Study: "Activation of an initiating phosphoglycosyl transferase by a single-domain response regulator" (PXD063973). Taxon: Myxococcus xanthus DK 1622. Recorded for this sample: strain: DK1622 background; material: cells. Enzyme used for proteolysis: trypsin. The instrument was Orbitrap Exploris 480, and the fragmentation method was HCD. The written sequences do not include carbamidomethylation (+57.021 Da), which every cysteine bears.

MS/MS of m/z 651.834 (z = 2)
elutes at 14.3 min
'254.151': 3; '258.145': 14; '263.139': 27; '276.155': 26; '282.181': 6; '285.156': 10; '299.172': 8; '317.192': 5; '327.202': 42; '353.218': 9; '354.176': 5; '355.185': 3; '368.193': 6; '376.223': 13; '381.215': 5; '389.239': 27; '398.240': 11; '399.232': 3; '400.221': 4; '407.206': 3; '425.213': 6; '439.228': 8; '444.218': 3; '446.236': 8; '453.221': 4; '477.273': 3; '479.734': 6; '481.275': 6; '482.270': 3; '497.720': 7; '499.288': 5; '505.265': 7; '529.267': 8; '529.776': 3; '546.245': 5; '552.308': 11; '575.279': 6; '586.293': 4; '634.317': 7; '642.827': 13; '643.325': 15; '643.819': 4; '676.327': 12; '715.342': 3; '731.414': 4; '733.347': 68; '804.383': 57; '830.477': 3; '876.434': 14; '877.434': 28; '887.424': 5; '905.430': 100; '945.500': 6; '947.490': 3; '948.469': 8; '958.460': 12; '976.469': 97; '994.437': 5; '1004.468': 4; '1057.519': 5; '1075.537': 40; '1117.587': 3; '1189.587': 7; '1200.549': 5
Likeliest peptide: INVATAGTEEAAR (prob. 0.70) or LNVATAGTEEAAR (prob. 0.30)
Observed mass: 1301.653 Da
Annotation, taking the likeliest candidate: 285.16 -> NVA internal, 317.19 -> y3, 327.20 -> b3, 381.22 -> b4-NH3, 398.24 -> b4, 444.22 -> y9-H2O++, 446.24 -> y4, 453.22 -> y9++, 479.73 -> y10-H2O++, 481.28 -> b5-H2O, 499.29 -> b5, 529.27 -> y11-H2O++, 552.31 -> b6-H2O, 575.28 -> y5, 586.29 -> y12-H2O++, 642.83 -> prec-H2O++, 643.33 -> prec-NH3++, 676.33 -> y6, 715.34 -> y7-H2O, 733.35 -> y7, 804.38 -> y8, 887.42 -> y9-H2O, 905.43 -> y9, 958.46 -> y10-H2O, 976.47 -> y10, 1057.52 -> b11, 1075.54 -> y11, 1189.59 -> y12